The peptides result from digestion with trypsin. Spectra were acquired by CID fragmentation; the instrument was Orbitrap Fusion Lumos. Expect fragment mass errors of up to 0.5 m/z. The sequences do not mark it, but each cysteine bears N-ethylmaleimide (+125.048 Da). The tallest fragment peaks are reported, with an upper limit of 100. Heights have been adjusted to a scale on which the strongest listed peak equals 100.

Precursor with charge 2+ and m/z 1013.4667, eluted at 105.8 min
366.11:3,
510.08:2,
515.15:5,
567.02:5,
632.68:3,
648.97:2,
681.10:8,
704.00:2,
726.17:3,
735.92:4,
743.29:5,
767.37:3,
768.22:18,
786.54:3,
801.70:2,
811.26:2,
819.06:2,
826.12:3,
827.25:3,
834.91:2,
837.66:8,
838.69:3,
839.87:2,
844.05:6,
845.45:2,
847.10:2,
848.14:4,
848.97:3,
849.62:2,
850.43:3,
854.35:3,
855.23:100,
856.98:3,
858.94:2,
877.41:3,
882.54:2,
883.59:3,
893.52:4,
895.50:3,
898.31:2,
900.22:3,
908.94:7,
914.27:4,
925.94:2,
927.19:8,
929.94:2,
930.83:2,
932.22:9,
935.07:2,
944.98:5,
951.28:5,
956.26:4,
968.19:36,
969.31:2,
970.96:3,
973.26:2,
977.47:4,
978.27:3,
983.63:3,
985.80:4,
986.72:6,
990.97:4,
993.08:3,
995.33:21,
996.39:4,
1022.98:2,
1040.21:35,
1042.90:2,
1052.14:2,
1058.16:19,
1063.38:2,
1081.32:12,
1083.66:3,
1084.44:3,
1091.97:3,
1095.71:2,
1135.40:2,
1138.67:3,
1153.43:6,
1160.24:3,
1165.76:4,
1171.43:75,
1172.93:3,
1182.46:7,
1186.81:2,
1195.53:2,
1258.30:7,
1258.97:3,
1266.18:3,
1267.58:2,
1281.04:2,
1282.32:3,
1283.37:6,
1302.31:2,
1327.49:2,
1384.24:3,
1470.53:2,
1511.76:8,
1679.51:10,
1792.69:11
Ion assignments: 855.23: y8; 1171.43: b11; 968.19: y9; 1040.21: b10-H2O; 1058.16: b10; 768.22: y7; 1081.32: y10; 1792.69: b17; 1679.51: b16; 681.10: y6; 927.19: b9-H2O; 1182.46: y11; 1258.30: b12; 1153.43: b11-H2O; 844.05: b8; 1283.37: y12; 515.15: b6; 567.02: y5; 951.28: y9-NH3; 826.12: b8-H2O; 726.17: b7-NH3; 969.31: y9 iso1; 1327.49: b13-H2O; 510.08: y4; 1063.38: y10-H2O
Candidate: (pyro)-QGASGMCTTLISSNGYLSK
Estimated confidence: confident
Could also be: none close
Modifications: cyclisation to pyroglutamate on the N-terminus
Monoisotopic mass: 2024.9183 Da
Precursor error: +0.3 ppm
Share of listed intensity explained: 61%
Protein: Polymeric immunoglobulin receptor (Pigr, O70570)
Protein positions: 58-76
Protein's organism: Mus musculus
Measured neutral mass: 2024.919 Da
Order not shown by the fragments: Q1-M6, S18-K19